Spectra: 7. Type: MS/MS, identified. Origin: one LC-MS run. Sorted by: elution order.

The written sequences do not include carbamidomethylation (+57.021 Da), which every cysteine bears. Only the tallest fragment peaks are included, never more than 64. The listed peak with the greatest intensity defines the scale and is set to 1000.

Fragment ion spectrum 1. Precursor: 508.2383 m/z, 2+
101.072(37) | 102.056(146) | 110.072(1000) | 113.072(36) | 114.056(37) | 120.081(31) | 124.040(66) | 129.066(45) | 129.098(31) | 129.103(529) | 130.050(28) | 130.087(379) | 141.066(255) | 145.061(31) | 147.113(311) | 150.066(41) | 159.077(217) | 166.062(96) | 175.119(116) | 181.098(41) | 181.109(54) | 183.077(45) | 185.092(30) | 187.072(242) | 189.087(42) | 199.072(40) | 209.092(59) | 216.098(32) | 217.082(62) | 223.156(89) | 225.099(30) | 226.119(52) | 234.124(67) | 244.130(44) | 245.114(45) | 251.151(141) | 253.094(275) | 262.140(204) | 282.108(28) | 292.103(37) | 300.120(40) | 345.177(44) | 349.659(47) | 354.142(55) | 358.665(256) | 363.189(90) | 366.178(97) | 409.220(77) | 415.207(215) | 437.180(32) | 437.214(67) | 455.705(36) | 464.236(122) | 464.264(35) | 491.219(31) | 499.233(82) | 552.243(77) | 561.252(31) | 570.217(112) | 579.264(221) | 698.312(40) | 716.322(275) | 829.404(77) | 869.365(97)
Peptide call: GELHDTTDK, probability 99%
Labelled peaks:
101.072(37) [unknown] | 102.056(146) [imm. E] | 110.072(1000) [imm. H] | 113.072(36) [unknown] | 114.056(37) [unknown] | 120.081(31) [unknown] | 124.040(66) [unknown] | 129.066(45) [unknown] | 129.098(31) [unknown] | 129.103(529) [y1-H2O] | 130.050(28) [unknown] | 130.087(379) [y1-NH3] | 141.066(255) [unknown] | 145.061(31) [unknown] | 147.113(311) [y1] | 150.066(41) [unknown] | 159.077(217) [a2] | 166.062(96) [unknown] | 175.119(116) [unknown] | 181.098(41) [unknown] | 181.109(54) [unknown] | 183.077(45) [unknown] | 185.092(30) [unknown] | 187.072(242) [b2] | 189.087(42) [internal DT-CO] | 199.072(40) [internal DT-H2O] | 209.092(59) [unknown] | 216.098(32) [unknown] | 217.082(62) [internal DT] | 223.156(89) [internal LH-CO] | 225.099(30) [internal HD-CO] | 226.119(52) [unknown] | 234.124(67) [unknown] | 244.130(44) [y2-H2O] | 245.114(45) [y2-NH3] | 251.151(141) [internal LH] | 253.094(275) [internal HD] | 262.140(204) [y2] | 282.108(28) [unknown] | 292.103(37) [unknown] | 300.120(40) [unknown] | 345.177(44) [y3-H2O] | 349.659(47) [y6-H2O^2] | 354.142(55) [internal HDT] | 358.665(256) [y6^2] | 363.189(90) [y3] | 366.178(97) [internal LHD] | 409.220(77) [a4] | 415.207(215) [y7^2] | 437.180(32) [unknown] | 437.214(67) [b4] | 455.705(36) [unknown] | 464.236(122) [y4] | 464.264(35) [unknown] | 491.219(31) [unknown] | 499.233(82) [precursor-H2O^2] | 552.243(77) [b5] | 561.252(31) [y5-H2O] | 570.217(112) [unknown] | 579.264(221) [y5] | 698.312(40) [y6-H2O] | 716.322(275) [y6] | 829.404(77) [y7] | 869.365(97) [b8]

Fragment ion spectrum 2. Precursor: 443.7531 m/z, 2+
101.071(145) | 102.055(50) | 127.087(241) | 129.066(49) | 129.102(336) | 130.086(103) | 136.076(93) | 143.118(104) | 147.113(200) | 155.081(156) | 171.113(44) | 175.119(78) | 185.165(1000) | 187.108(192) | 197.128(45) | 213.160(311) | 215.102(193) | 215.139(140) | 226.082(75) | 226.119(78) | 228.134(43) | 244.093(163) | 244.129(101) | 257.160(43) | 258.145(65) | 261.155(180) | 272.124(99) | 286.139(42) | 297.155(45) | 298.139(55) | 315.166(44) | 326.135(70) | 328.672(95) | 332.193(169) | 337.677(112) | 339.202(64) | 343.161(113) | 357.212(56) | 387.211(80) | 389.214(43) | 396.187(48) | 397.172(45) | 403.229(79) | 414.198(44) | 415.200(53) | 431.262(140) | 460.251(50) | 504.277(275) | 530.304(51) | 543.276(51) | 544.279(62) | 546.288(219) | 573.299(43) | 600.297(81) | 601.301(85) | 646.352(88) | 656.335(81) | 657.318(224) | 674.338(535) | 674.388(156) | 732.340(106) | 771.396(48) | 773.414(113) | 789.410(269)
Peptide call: LVQDVANK, probability 99%
Labelled peaks:
101.071(145) [imm. Q] | 102.055(50) [unknown] | 127.087(241) [unknown] | 129.066(49) [unknown] | 129.102(336) [y1-H2O] | 130.086(103) [y1-NH3] | 136.076(93) [unknown] | 143.118(104) [internal VA-CO] | 147.113(200) [y1] | 155.081(156) [unknown] | 171.113(44) [internal VA] | 175.119(78) [unknown] | 185.165(1000) [a2] | 187.108(192) [internal DV-CO] | 197.128(45) [unknown] | 213.160(311) [b2] | 215.102(193) [internal DV] | 215.139(140) [unknown] | 226.082(75) [unknown] | 226.119(78) [unknown] | 228.134(43) [internal VQ] | 244.093(163) [internal QD] | 244.129(101) [y2-NH3] | 257.160(43) [unknown] | 258.145(65) [unknown] | 261.155(180) [y2] | 272.124(99) [unknown] | 286.139(42) [internal DVA] | 297.155(45) [unknown] | 298.139(55) [unknown] | 315.166(44) [y3-NH3] | 326.135(70) [unknown] | 328.672(95) [y6-H2O^2] | 332.193(169) [y3] | 337.677(112) [y6^2] | 339.202(64) [unknown] | 343.161(113) [internal VQD] | 357.212(56) [unknown] | 387.211(80) [y7^2] | 389.214(43) [unknown] | 396.187(48) [unknown] | 397.172(45) [unknown] | 403.229(79) [unknown] | 414.198(44) [internal QDVA] | 415.200(53) [unknown] | 431.262(140) [y4] | 460.251(50) [unknown] | 504.277(275) [unknown] | 530.304(51) [unknown] | 543.276(51) [unknown] | 544.279(62) [unknown] | 546.288(219) [y5] | 573.299(43) [unknown] | 600.297(81) [unknown] | 601.301(85) [unknown] | 646.352(88) [unknown] | 656.335(81) [y6-H2O] | 657.318(224) [y6-NH3] | 674.338(535) [unknown] | 674.388(156) [unknown] | 732.340(106) [unknown] | 771.396(48) [unknown] | 773.414(113) [y7] | 789.410(269) [unknown]

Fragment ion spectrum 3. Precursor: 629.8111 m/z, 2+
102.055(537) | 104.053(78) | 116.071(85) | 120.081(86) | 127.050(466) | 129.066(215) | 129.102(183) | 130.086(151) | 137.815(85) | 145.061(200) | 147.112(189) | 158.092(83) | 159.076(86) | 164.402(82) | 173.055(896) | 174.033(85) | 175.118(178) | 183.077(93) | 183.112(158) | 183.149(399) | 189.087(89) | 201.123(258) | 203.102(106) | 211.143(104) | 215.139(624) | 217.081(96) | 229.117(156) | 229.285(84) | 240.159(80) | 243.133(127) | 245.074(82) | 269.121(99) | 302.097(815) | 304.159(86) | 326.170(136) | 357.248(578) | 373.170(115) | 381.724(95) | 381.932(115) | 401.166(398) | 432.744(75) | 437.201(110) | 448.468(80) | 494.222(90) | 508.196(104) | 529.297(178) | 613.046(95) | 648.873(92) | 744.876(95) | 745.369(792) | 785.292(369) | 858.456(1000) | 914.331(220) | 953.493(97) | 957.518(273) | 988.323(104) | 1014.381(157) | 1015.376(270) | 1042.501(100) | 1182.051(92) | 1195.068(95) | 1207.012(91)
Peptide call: GDEVIDTGDPIK, probability 99%
Labelled peaks:
102.055(537) [imm. E] | 104.053(78) [unknown] | 116.071(85) [unknown] | 120.081(86) [unknown] | 127.050(466) [unknown] | 129.066(215) [unknown] | 129.102(183) [y1-H2O] | 130.086(151) [y1-NH3] | 137.815(85) [unknown] | 145.061(200) [a2] | 147.112(189) [y1] | 158.092(83) [unknown] | 159.076(86) [internal TG] | 164.402(82) [unknown] | 173.055(896) [b2] | 174.033(85) [unknown] | 175.118(178) [unknown] | 183.077(93) [unknown] | 183.112(158) [unknown] | 183.149(399) [internal PI-CO] | 189.087(89) [internal DT-CO] | 201.123(258) [internal EV-CO] | 203.102(106) [unknown] | 211.143(104) [internal PI] | 215.139(624) [unknown] | 217.081(96) [internal DT] | 229.117(156) [internal EV] | 229.285(84) [unknown] | 240.159(80) [unknown] | 243.133(127) [unknown] | 245.074(82) [internal DE] | 269.121(99) [unknown] | 302.097(815) [b3] | 304.159(86) [unknown] | 326.170(136) [internal DPI] | 357.248(578) [y3] | 373.170(115) [a4] | 381.724(95) [unknown] | 381.932(115) [unknown] | 401.166(398) [b4] | 432.744(75) [unknown] | 437.201(110) [unknown] | 448.468(80) [unknown] | 494.222(90) [unknown] | 508.196(104) [unknown] | 529.297(178) [y5] | 613.046(95) [unknown] | 648.873(92) [unknown] | 744.876(95) [unknown] | 745.369(792) [y7] | 785.292(369) [unknown] | 858.456(1000) [y8] | 914.331(220) [unknown] | 953.493(97) [unknown] | 957.518(273) [y9] | 988.323(104) [unknown] | 1014.381(157) [unknown] | 1015.376(270) [unknown] | 1042.501(100) [unknown] | 1182.051(92) [unknown] | 1195.068(95) [unknown] | 1207.012(91) [unknown]

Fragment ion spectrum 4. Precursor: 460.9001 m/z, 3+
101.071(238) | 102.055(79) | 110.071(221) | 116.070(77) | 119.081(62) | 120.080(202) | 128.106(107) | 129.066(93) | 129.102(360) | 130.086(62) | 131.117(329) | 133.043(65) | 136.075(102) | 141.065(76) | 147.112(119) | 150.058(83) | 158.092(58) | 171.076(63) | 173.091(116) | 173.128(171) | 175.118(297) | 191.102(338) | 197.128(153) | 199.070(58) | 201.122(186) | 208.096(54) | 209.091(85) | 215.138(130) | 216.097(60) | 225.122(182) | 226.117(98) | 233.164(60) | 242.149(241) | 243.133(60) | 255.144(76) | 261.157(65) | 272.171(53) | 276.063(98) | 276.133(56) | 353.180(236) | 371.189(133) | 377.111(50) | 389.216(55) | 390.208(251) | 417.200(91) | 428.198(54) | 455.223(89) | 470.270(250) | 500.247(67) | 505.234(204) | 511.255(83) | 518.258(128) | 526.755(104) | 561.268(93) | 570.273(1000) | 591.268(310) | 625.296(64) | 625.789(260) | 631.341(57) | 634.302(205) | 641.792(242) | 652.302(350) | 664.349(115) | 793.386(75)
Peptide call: LQSGTNKFDSQR, probability 99%
Labelled peaks:
101.071(238) [imm. Q] | 102.055(79) [unknown] | 110.071(221) [unknown] | 116.070(77) [unknown] | 119.081(62) [unknown] | 120.080(202) [imm. F] | 128.106(107) [unknown] | 129.066(93) [unknown] | 129.102(360) [unknown] | 130.086(62) [unknown] | 131.117(329) [unknown] | 133.043(65) [unknown] | 136.075(102) [unknown] | 141.065(76) [unknown] | 147.112(119) [unknown] | 150.058(83) [unknown] | 158.092(58) [y1-NH3] | 171.076(63) [unknown] | 173.091(116) [unknown] | 173.128(171) [unknown] | 175.118(297) [y1] | 191.102(338) [unknown] | 197.128(153) [unknown] | 199.070(58) [unknown] | 201.122(186) [unknown] | 208.096(54) [unknown] | 209.091(85) [unknown] | 215.138(130) [unknown] | 216.097(60) [unknown] | 225.122(182) [b2-NH3] | 226.117(98) [unknown] | 233.164(60) [unknown] | 242.149(241) [b2] | 243.133(60) [unknown] | 255.144(76) [unknown] | 261.157(65) [unknown] | 272.171(53) [unknown] | 276.063(98) [unknown] | 276.133(56) [unknown] | 353.180(236) [unknown] | 371.189(133) [unknown] | 377.111(50) [unknown] | 389.216(55) [unknown] | 390.208(251) [y3] | 417.200(91) [unknown] | 428.198(54) [unknown] | 455.223(89) [precursor-NH3^3] | 470.270(250) [unknown] | 500.247(67) [unknown] | 505.234(204) [y4] | 511.255(83) [unknown] | 518.258(128) [unknown] | 526.755(104) [y9^2] | 561.268(93) [y10-H2O^2] | 570.273(1000) [y10^2] | 591.268(310) [unknown] | 625.296(64) [y11-H2O^2] | 625.789(260) [y11-NH3^2] | 631.341(57) [unknown] | 634.302(205) [y11^2] | 641.792(242) [unknown] | 652.302(350) [y5] | 664.349(115) [unknown] | 793.386(75) [unknown]

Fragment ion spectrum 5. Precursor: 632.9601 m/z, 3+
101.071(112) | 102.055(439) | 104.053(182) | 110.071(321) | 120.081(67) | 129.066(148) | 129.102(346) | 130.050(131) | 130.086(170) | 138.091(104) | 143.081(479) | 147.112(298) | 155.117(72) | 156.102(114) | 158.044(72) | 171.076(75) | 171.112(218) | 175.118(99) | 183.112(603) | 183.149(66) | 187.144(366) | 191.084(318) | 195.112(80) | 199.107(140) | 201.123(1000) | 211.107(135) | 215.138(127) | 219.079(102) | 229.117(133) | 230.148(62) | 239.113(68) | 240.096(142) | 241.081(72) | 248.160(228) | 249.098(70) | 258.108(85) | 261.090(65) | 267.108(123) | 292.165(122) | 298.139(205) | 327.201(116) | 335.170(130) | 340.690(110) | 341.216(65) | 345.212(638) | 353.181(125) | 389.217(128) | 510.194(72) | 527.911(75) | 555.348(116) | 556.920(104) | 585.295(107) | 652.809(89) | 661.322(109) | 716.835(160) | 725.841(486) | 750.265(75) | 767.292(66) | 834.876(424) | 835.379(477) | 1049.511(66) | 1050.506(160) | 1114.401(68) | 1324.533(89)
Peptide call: EVSMEQENEHEPIPTK, probability 90%
Labelled peaks:
101.071(112) [imm. Q] | 102.055(439) [a1] | 104.053(182) [imm. M] | 110.071(321) [imm. H] | 120.081(67) [unknown] | 129.066(148) [unknown] | 129.102(346) [y1-H2O] | 130.050(131) [unknown] | 130.086(170) [y1-NH3] | 138.091(104) [unknown] | 143.081(479) [unknown] | 147.112(298) [y1] | 155.117(72) [unknown] | 156.102(114) [unknown] | 158.044(72) [unknown] | 171.076(75) [unknown] | 171.112(218) [internal PT-CO] | 175.118(99) [unknown] | 183.112(603) [unknown] | 183.149(66) [unknown] | 187.144(366) [unknown] | 191.084(318) [internal SM-CO] | 195.112(80) [unknown] | 199.107(140) [internal PT] | 201.123(1000) [a2] | 211.107(135) [b2-H2O] | 215.138(127) [unknown] | 219.079(102) [internal SM] | 229.117(133) [b2] | 230.148(62) [y2-H2O] | 239.113(68) [internal EH-CO] | 240.096(142) [internal EQ-H2O] | 241.081(72) [unknown] | 248.160(228) [y2] | 249.098(70) [internal EH-H2O] | 258.108(85) [internal EQ] | 261.090(65) [internal ME] | 267.108(123) [internal EH] | 292.165(122) [unknown] | 298.139(205) [b3-H2O] | 327.201(116) [y3-H2O] | 335.170(130) [unknown] | 340.690(110) [unknown] | 341.216(65) [unknown] | 345.212(638) [y3] | 353.181(125) [unknown] | 389.217(128) [unknown] | 510.194(72) [internal ENEH] | 527.911(75) [y13^3] | 555.348(116) [y5] | 556.920(104) [y14^3] | 585.295(107) [unknown] | 652.809(89) [y11-NH3^2] | 661.322(109) [y11^2] | 716.835(160) [y12-H2O^2] | 725.841(486) [y12^2] | 750.265(75) [unknown] | 767.292(66) [unknown] | 834.876(424) [y14^2] | 835.379(477) [y14^2 13C] | 1049.511(66) [unknown] | 1050.506(160) [unknown] | 1114.401(68) [unknown] | 1324.533(89) [unknown]

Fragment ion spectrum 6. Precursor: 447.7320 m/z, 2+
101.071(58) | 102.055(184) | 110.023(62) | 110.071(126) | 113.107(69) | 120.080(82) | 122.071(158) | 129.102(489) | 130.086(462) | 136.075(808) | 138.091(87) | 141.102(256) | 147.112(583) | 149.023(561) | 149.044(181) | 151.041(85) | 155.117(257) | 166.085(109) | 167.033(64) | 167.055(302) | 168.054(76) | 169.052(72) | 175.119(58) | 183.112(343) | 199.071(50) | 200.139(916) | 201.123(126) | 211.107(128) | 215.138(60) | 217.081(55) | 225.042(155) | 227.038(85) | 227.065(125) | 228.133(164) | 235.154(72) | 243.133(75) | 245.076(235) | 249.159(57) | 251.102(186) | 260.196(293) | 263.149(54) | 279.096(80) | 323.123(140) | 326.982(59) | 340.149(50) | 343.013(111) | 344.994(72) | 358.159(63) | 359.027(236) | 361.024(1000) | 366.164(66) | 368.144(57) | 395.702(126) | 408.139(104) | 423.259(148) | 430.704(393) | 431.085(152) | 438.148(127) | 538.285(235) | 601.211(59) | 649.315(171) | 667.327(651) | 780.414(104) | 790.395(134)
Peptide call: NLEDYLK, probability 99%
Labelled peaks:
101.071(58) [unknown] | 102.055(184) [imm. E] | 110.023(62) [unknown] | 110.071(126) [unknown] | 113.107(69) [unknown] | 120.080(82) [unknown] | 122.071(158) [unknown] | 129.102(489) [y1-H2O] | 130.086(462) [y1-NH3] | 136.075(808) [imm. Y] | 138.091(87) [unknown] | 141.102(256) [unknown] | 147.112(583) [y1] | 149.023(561) [unknown] | 149.044(181) [unknown] | 151.041(85) [unknown] | 155.117(257) [unknown] | 166.085(109) [unknown] | 167.033(64) [unknown] | 167.055(302) [unknown] | 168.054(76) [unknown] | 169.052(72) [unknown] | 175.119(58) [unknown] | 183.112(343) [unknown] | 199.071(50) [unknown] | 200.139(916) [a2] | 201.123(126) [unknown] | 211.107(128) [b2-NH3] | 215.138(60) [unknown] | 217.081(55) [unknown] | 225.042(155) [unknown] | 227.038(85) [unknown] | 227.065(125) [unknown] | 228.133(164) [b2] | 235.154(72) [unknown] | 243.133(75) [unknown] | 245.076(235) [unknown] | 249.159(57) [unknown] | 251.102(186) [unknown] | 260.196(293) [y2] | 263.149(54) [unknown] | 279.096(80) [unknown] | 323.123(140) [unknown] | 326.982(59) [unknown] | 340.149(50) [b3-NH3] | 343.013(111) [unknown] | 344.994(72) [unknown] | 358.159(63) [internal LED] | 359.027(236) [unknown] | 361.024(1000) [unknown] | 366.164(66) [unknown] | 368.144(57) [unknown] | 395.702(126) [unknown] | 408.139(104) [internal EDY] | 423.259(148) [y3] | 430.704(393) [unknown] | 431.085(152) [unknown] | 438.148(127) [unknown] | 538.285(235) [y4] | 601.211(59) [unknown] | 649.315(171) [y5-H2O] | 667.327(651) [y5] | 780.414(104) [y6] | 790.395(134) [unknown]

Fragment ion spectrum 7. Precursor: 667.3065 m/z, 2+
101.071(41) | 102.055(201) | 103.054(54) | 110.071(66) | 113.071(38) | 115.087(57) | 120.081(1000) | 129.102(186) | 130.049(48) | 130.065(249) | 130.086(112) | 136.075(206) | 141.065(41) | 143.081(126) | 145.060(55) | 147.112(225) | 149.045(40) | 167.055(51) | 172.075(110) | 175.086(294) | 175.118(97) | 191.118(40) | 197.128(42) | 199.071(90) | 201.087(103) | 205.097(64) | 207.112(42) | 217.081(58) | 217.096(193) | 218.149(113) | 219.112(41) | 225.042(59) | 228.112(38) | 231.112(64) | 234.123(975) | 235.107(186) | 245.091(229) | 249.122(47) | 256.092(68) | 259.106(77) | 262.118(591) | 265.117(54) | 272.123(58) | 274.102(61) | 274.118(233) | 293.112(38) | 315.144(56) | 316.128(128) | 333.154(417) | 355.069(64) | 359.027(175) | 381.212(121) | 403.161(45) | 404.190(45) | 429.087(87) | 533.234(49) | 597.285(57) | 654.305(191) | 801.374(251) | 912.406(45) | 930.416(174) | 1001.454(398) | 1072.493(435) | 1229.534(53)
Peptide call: NFAAEFGSEYAK, probability 99%
Labelled peaks:
101.071(41) [unknown] | 102.055(201) [imm. E] | 103.054(54) [unknown] | 110.071(66) [unknown] | 113.071(38) [unknown] | 115.087(57) [internal AA-CO] | 120.081(1000) [imm. F] | 129.102(186) [y1-H2O] | 130.049(48) [unknown] | 130.065(249) [unknown] | 130.086(112) [y1-NH3] | 136.075(206) [imm. Y] | 141.065(41) [unknown] | 143.081(126) [internal AA] | 145.060(55) [internal GS] | 147.112(225) [y1] | 149.045(40) [unknown] | 167.055(51) [unknown] | 172.075(110) [unknown] | 175.086(294) [unknown] | 175.118(97) [unknown] | 191.118(40) [internal FA-CO] | 197.128(42) [unknown] | 199.071(90) [internal SE-H2O] | 201.087(103) [internal AE] | 205.097(64) [internal FG] | 207.112(42) [internal YA-CO] | 217.081(58) [internal SE] | 217.096(193) [unknown] | 218.149(113) [y2] | 219.112(41) [internal FA] | 225.042(59) [unknown] | 228.112(38) [unknown] | 231.112(64) [unknown] | 234.123(975) [a2] | 235.107(186) [internal YA] | 245.091(229) [b2-NH3] | 249.122(47) [unknown] | 256.092(68) [internal GSE-H2O] | 259.106(77) [unknown] | 262.118(591) [b2] | 265.117(54) [internal EY-CO] | 272.123(58) [internal AAE] | 274.102(61) [internal GSE] | 274.118(233) [unknown] | 293.112(38) [internal EY] | 315.144(56) [b3-H2O] | 316.128(128) [b3-NH3] | 333.154(417) [b3] | 355.069(64) [unknown] | 359.027(175) [unknown] | 381.212(121) [y3] | 403.161(45) [unknown] | 404.190(45) [b4] | 429.087(87) [unknown] | 533.234(49) [b5] | 597.285(57) [y5] | 654.305(191) [y6] | 801.374(251) [y7] | 912.406(45) [y8-H2O] | 930.416(174) [y8] | 1001.454(398) [y9] | 1072.493(435) [y10] | 1229.534(53) [unknown]

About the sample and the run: Source species: Brugia malayi. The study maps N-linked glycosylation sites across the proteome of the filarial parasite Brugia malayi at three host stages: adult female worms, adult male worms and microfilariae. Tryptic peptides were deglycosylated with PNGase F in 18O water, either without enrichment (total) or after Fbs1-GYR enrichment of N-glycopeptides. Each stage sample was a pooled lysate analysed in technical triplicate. Experimental condition: material: whole worms; time: adult male; treatment: PNGase F deglycosylation in 18O water; extract: total tryptic peptides (no enrichment). The proteins underwent trypsin digestion. Instrument | Q Exactive.